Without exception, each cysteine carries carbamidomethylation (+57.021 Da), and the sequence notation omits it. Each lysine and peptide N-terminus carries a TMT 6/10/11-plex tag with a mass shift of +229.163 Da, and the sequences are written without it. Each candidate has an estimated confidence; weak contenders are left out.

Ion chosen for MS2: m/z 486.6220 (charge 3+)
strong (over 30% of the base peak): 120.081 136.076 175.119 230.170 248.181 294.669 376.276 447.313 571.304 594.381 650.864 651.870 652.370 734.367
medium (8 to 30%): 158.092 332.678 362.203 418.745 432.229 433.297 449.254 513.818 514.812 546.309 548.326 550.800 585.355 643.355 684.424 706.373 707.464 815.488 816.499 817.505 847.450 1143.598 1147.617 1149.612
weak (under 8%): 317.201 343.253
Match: SDRYIFAK (prob. 0.99)
Chemical formula: C62[13C]8H110N14[15N]2O17
Calculated monoisotopic mass: 1456.8444 Da
Error: -0.2 ppm
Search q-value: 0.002
Protein's organism: Homo sapiens
Residues whose order the peaks leave open: none
What each peak is:
376.28 y1
447.31 y2
594.38 y3
707.46 y4
513.82 y6²⁺
317.20 b1
432.23 b2
294.67 b3²⁺
571.30 b3-NH3
734.37 b4-NH3
847.45 b5-NH3
120.08 immonium F
136.08 immonium Y
230.17 cleaved tag

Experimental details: The sample derives from Homo sapiens. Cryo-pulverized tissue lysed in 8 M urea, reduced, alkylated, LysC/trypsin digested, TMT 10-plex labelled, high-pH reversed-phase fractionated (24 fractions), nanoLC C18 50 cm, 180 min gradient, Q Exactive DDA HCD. The enzyme used for digestion was trypsin. For these measurements the instrument was Q Exactive and fragmentation was done by HCD.